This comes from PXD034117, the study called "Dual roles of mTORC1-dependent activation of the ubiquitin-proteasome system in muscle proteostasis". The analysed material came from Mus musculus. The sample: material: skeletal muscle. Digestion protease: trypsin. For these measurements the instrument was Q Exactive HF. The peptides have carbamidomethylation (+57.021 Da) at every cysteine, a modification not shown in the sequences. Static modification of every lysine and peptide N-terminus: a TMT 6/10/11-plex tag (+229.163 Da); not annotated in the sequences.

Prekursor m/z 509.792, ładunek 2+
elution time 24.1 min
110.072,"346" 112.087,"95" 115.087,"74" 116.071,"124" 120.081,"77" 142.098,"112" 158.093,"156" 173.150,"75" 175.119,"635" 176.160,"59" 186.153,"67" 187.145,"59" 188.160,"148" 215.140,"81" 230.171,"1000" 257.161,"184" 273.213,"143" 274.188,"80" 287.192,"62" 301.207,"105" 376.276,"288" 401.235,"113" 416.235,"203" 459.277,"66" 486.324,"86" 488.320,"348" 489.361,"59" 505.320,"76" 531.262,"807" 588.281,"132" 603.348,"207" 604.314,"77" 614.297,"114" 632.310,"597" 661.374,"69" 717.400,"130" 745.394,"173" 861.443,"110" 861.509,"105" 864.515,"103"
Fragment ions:
  230.171 whole tag
  531.262 b3
  175.119 y1
  632.310 b4
  488.320 y4
  603.348 y5
  416.235 b2
  257.161 y2-17
  745.394 b5
  158.093 y1-17
  273.213 a1
  717.400 a5
  614.297 b4-18
  301.207 b1
  112.087 imm R-17
  215.140 internal TI
  274.188 y2
  604.314 a4
  187.145 internal TI-28
Ranked matches:
1. AN(deam)DTIVR (0.99)
Modified residues: deamidation on N2
Chemical formula: C40[13C]4H76N11[15N]O15
Monoisotopic mass: 1017.5658 Da
Protein: Titin (Ttn, A2ASS6)
Neutral mass: 1017.569 Da
Residues the ladder does not order: none